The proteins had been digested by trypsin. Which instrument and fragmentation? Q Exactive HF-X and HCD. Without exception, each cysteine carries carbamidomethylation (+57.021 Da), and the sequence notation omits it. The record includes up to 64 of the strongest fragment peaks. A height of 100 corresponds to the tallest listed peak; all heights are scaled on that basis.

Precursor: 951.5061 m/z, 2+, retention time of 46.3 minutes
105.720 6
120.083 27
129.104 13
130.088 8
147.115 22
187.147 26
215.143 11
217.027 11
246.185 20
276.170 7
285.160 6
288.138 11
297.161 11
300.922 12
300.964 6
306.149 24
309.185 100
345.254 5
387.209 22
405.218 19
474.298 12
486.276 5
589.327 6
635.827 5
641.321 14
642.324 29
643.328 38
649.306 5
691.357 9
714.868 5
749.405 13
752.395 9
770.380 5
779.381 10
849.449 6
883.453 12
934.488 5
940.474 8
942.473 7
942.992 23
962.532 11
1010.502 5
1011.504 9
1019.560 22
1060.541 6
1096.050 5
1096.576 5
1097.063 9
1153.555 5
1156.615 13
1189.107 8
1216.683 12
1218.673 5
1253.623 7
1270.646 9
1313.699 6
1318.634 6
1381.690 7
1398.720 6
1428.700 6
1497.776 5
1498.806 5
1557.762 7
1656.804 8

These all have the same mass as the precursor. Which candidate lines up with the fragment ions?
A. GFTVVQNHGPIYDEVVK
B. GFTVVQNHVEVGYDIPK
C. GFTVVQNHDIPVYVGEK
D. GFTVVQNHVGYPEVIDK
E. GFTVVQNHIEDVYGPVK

A: GFTVVQNHGPIYDEVVK.

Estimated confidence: secure
Fragment matches:
120.08,imm. F
129.10,y_1-H2O
130.09,y_1-NH3
147.12,y_1
246.19,y_2
288.14,b_3-H2O
306.15,b_3
345.25,y_3
387.21,b_4-H2O
405.22,b_4
474.30,y_4
486.28,b_5-H2O
589.33,y_5
635.83,y_11(2+)
691.36,y_12-NH3(2+)
749.41,y_13(2+)
752.40,y_6
770.38,b_14-H2O(2+)
779.38,b_14(2+)
849.45,y_15(2+)
883.45,b_8
940.47,b_9
942.99,p-NH3(2+)
962.53,y_8
1019.56,y_9
1156.62,y_10
1253.62,y_11-NH3
1270.65,y_11
1381.69,y_12-NH3
1398.72,y_12
1428.70,b_13
1497.78,y_13
1557.76,b_14